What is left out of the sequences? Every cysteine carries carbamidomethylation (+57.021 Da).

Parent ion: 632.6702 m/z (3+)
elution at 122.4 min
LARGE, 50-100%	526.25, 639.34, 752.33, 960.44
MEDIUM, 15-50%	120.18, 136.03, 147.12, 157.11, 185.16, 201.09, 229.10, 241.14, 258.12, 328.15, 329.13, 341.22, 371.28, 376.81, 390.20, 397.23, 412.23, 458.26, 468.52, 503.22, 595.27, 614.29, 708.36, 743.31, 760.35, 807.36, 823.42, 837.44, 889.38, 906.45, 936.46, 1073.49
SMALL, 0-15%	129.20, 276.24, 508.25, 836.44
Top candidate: [Delta:H(2)C(2)]-ELQEIIAIAEQELNEK
Match probability: 85%
Other possibilities: something else (prob. 15%)
Calculated mass: 1894.9888 Da
Precursor mass error: -0.0 ppm
Cleavages seen: 12 of 15
Fragment assignments: 147.12 y1 | 241.14 a2 | 258.12 y2-H2O | 276.24 y2 | 376.81 b6++ | 390.20 y3 | 397.23 b3 | 412.23 b7++ | 503.22 y4 | 508.25 b4-H2O | 526.25 b4 | 614.29 y5-H2O | 639.34 b5 | 743.31 y6-NH3 | 752.33 b6 | 760.35 y6 | 823.42 b7 | 889.38 y7 | 936.46 b8 | 960.44 y8 | 1073.49 y9

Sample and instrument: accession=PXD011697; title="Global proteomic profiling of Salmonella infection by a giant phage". Species: Salmonella phage SPN3US. Recorded for this sample: material: cells; medium: M9CA medium with glucose. Proteins were cut into peptides with trypsin. The instrument used was Orbitrap Fusion Lumos. Expect fragment mass errors of up to 0.5 m/z.